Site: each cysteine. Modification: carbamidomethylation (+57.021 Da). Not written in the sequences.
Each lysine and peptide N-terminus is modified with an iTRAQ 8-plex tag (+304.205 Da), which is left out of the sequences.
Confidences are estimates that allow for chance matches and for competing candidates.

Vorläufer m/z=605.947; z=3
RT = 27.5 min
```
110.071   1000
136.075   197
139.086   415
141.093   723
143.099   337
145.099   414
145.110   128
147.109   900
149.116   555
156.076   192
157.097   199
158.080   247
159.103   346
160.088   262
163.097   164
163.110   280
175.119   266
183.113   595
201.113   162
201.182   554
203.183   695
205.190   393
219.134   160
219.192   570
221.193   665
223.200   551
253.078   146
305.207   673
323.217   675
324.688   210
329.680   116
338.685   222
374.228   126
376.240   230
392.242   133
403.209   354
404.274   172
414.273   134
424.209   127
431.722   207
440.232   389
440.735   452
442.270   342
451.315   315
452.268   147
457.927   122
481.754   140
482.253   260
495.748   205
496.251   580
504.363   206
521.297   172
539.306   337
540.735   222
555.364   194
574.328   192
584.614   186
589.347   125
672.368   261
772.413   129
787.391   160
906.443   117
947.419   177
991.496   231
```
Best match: FSHECN(+0.98)LEM(+15.99)TAR (prob. 0.25)
Measured neutral mass: 1814.819 Da
Peak assignments: 175.119 (y1 +R) | 452.268 (b1 +F) | 539.306 (b2 +S) | 338.685 (b3^2 +H) | 403.209 (b4^2 +E) | 540.735 (b6^2 +CN(+0.98)) | 521.297 (b2-18) | 329.680 (b3-18^2) | 787.391 (b4-18) | 947.419 (b5-18) | 584.614 (p-64^3) | 110.071 (H immonium)

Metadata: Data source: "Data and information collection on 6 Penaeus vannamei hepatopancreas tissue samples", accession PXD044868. Sample from Penaeus vannamei. The peptides result from digestion with trypsin. Spectra from Q Exactive HF.